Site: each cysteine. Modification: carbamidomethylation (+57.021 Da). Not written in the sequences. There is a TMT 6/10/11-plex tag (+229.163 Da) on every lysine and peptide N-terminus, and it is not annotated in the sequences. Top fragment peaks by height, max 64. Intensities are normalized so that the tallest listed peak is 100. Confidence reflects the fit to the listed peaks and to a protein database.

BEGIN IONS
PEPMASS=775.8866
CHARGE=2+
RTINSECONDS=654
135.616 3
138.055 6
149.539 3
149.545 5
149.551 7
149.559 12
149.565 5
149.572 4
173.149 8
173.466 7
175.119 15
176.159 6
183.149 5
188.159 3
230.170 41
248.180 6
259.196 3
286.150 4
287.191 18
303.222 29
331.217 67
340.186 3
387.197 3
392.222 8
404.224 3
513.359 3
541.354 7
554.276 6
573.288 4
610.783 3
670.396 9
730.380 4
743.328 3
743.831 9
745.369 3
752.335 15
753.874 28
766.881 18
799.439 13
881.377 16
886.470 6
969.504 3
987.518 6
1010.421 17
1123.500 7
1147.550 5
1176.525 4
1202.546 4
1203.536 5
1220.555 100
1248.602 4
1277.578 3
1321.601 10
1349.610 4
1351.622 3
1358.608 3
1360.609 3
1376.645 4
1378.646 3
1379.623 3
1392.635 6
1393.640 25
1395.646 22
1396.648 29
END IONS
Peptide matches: {"TPIEESTCTQR": 0.99}
Formula: C60[13C]4H108N17[15N]O24S | Calculated monoisotopic mass: 1549.7609 Da | Error: -1.5 ppm | Matched intensity: 59% | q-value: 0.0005 | Protein match: N(6)-L-threonylcarbamoyladenine synthase (CTHT_0067740, G0SGV8) | Location: 339-349 | Organism: Chaetomium thermophilum | Order taken from the database: none
Peaks accounted for: y10 = 1220.555, b1 = 331.217, tag ion = 230.170, a1 = 303.222, precursor-H2O++ = 766.881, y8 = 1010.421, y7 = 881.377, y1 = 175.119, y6 = 752.335, b5 = 799.439, b4 = 670.396, b3 = 541.354, y9 = 1123.500, b6 = 886.470, b7 = 987.518, b8 = 1147.550, y10-NH3 = 1203.536, y10-H2O = 1202.546, b10 = 1376.645, b9 = 1248.602, y2-NH3 = 286.150, y3-NH3 = 387.197, b7-H2O = 969.504, a3 = 513.359, y10++ = 610.783, int(PIE) = 340.186, y3 = 404.224

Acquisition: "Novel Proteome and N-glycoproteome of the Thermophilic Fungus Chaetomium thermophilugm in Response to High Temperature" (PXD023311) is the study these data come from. Organism: Thermochaetoides thermophila. Conditions of this sample: strain: CGMCC 3.17990; material: mycelium; medium: CCM medium; time: 3 days growth; temperature: 30, 50 and 55 °C mixed in one TMT set; fraction: 5. Protease for the digest: trypsin. Instrument: Q Exactive Plus (fragmentation by HCD).